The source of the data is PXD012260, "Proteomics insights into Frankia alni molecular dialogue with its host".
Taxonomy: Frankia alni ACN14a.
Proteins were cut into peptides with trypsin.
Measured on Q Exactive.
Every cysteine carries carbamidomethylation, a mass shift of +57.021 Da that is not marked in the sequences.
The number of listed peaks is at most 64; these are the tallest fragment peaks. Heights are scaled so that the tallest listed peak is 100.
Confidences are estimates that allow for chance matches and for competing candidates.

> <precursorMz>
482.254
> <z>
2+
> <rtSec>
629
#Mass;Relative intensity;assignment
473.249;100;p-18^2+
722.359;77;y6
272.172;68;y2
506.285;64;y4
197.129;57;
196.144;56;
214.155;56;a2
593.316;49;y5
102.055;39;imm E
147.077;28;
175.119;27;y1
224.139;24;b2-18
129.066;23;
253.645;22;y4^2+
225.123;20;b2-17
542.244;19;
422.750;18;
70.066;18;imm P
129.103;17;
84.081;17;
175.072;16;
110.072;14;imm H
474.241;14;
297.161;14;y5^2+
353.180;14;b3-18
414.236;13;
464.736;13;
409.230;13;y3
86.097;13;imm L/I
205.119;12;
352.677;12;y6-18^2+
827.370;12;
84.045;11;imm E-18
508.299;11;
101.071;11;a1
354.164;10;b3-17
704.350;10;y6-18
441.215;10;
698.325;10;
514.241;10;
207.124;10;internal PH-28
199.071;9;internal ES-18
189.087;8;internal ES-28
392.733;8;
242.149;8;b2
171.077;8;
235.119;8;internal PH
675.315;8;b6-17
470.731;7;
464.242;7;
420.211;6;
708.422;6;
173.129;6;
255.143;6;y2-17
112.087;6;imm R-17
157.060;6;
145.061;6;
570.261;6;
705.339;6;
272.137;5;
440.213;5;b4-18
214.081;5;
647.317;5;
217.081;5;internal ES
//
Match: QIESPHPR
Chance of being right: 99%
Modifications: none
Chemical formula: C41H66N14O13
Matched intensity: 63%
Cleavages seen: 6 of 7
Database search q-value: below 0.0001
Protein match: OxPP cycle protein opcA (FRAAL4577, Q0RH16)
Residues: 68-75
Protein's organism: Frankia alni
Precursor neutral mass: 962.493 Da
Order not fixed by the main ion series: Q1-I2